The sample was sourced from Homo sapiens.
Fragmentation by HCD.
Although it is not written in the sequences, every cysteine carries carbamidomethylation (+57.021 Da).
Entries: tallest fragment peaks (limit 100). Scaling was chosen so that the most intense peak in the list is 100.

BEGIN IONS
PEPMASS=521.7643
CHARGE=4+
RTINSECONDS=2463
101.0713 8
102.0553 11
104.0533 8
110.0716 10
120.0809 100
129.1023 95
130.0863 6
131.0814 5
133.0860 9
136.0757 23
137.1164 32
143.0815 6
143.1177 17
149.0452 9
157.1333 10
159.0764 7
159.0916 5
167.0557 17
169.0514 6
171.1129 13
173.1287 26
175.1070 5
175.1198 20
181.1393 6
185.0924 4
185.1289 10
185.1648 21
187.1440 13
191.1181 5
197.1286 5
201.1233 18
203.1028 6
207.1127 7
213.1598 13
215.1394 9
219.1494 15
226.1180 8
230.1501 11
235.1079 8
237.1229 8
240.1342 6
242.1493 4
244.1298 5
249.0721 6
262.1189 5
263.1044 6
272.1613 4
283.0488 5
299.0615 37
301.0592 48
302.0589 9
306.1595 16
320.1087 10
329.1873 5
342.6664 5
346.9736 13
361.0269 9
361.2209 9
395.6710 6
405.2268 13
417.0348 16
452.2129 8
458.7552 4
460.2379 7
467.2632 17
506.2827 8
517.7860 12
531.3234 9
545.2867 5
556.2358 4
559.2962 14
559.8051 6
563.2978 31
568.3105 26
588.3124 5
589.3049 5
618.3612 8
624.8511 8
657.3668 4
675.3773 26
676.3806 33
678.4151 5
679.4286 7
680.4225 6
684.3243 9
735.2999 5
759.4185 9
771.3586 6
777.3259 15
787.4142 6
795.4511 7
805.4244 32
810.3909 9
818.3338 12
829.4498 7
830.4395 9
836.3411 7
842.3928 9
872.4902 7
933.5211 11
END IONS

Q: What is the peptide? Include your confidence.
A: FDKDGDGTITTKELGTVMR (confidence 0.99)

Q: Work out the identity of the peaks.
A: 102.0553 imm E, 104.0533 imm M, 120.0809 imm F, 175.1198 y1, 235.1079 a2, 263.1044 b2, 272.1613 GTI internal, 306.1595 y2, 405.2268 y3, 458.7552 y8-NH3++, 460.2379 TTKE internal, 467.2632 y8++, 506.2827 y4, 517.7860 y9++, 545.2867 y5-H2O, 559.8051 y10-NH3++, 563.2978 y5, 568.3105 y10++, 624.8511 y11++, 675.3773 y12++, 676.3806 y6, 735.2999 b7, 787.4142 y7-H2O, 805.4244 y7, 818.3338 b8-H2O, 836.3411 b8, 933.5211 y8
Probably mixed in: KMMADEALGSGLVSR [z=3] - 361.2209 y3, 531.3234 y5, 618.3612 y6, 777.3259 b7